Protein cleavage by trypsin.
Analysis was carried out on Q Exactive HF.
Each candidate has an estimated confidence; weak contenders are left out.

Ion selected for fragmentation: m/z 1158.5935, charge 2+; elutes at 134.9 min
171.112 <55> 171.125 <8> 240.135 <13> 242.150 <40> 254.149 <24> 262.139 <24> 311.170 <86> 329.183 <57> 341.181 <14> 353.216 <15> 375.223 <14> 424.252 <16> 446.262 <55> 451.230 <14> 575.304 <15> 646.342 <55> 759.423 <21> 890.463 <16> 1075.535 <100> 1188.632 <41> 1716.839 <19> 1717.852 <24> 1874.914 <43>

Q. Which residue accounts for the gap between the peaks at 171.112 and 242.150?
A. Here the gap is 71.038, a match for alanine (A) with its residue mass of 71.037.

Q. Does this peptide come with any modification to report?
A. Modifications to report: none.

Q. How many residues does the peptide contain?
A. It has 23 residues.

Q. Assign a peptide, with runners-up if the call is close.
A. AVASISAGNDELIGQMIAEAIDK [99%]

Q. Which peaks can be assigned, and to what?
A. 171.112 (b2); 242.150 (b3); 262.139 (y2); 311.170 (b4-H2O); 329.183 (b4); 375.223 (y3); 424.252 (b5-H2O); 446.262 (y4); 575.304 (y5); 646.342 (y6); 759.423 (y7); 890.463 (y8); 1075.535 (y10); 1188.632 (y11); 1716.839 (y16); 1717.852 (y16 isotope); 1874.914 (y18)

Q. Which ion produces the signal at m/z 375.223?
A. Ion: y3. m/z: 375.223. Corresponds to the last 3 residues (IDK), charge 1+.

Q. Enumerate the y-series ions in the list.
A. y2, y3, y4, y5, y6, y7, y8, y10, y11, y16 and y18.

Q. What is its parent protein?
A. RuBisCO large subunit-binding protein subunit alpha, chloroplastic (LOC100806471, I1LL24), residues 188 to 210; number of other genes with the same peptide: 1.

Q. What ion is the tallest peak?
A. Ion y10 is the peak at m/z 1075.535: the last 10 residues (GQMIAEAIDK), charge 1+.